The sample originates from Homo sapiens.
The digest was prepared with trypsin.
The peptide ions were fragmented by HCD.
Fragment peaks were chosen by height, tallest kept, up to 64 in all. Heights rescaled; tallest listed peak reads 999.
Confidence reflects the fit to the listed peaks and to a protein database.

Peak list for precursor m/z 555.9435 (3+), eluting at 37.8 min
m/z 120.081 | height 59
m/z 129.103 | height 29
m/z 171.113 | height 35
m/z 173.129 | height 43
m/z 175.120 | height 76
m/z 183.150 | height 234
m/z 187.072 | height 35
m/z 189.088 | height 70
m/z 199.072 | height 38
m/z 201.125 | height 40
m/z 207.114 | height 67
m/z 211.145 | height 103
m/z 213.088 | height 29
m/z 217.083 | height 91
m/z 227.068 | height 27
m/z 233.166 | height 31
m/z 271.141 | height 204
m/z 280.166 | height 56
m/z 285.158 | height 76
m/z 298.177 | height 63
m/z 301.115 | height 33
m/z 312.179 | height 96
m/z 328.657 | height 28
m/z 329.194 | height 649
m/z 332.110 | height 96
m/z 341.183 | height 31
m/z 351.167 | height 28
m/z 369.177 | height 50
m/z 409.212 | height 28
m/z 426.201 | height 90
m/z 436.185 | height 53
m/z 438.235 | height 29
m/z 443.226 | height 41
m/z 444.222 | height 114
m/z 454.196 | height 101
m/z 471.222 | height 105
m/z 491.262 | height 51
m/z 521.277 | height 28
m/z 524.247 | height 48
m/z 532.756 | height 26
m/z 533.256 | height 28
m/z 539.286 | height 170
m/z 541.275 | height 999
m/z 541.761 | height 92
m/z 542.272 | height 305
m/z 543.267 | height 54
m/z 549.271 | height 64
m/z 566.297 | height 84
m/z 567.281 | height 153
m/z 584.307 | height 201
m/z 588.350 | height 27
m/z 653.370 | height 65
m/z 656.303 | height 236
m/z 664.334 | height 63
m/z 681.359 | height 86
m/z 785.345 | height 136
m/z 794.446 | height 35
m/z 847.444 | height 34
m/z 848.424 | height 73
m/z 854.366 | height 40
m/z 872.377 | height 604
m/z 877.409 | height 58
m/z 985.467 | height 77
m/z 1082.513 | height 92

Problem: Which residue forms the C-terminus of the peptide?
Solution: Arginine, written R.

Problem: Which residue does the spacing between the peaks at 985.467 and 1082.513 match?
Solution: gap=97.046; residue=proline (P); residue mass=97.053

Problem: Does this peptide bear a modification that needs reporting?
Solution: No.

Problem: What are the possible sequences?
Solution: {"LGENGLPISEDPDGPR": 0.99}

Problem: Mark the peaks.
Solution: 171.113 (b2), 173.129 (int IS-CO), 175.120 (y1), 183.150 (int LP-CO), 187.072 (int GE), 189.088 (int SE-CO), 199.072 (int SE-H2O), 201.125 (int IS), 211.145 (int LP), 213.088 (int DP), 217.083 (int SE), 271.141 (y5(2+)), 280.166 (int PIS-H2O), 285.158 (int NGL), 298.177 (int PIS), 301.115 (int GEN), 328.657 (y6(2+)), 329.194 (y3), 332.110 (int SED), 443.226 (a5), 444.222 (y4), 454.196 (b5-NH3), 471.222 (b5), 524.247 (y5-NH3), 532.756 (y10-H2O(2+)), 533.256 (y10-H2O(2+) iso1), 541.275 (y5), 541.761 (y10(2+)), 566.297 (b6-H2O), 567.281 (b6-NH3), 584.307 (b6), 656.303 (y6), 664.334 (b7-NH3), 681.359 (b7), 785.345 (y7), 794.446 (b8), 854.366 (y8-H2O), 872.377 (y8), 985.467 (y9), 1082.513 (y10)

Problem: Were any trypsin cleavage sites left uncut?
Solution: Missed cleavages: none.

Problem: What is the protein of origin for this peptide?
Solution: POZ-, AT hook-, and zinc finger-containing protein 1 (PATZ1, Q9HBE1), residues 331 to 346.

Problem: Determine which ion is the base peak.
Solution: m/z 541.275 is assigned as y5, that is, the last 5 residues (PDGPR), charge 1+.

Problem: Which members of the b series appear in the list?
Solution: b2, b5, b6, b7 and b8.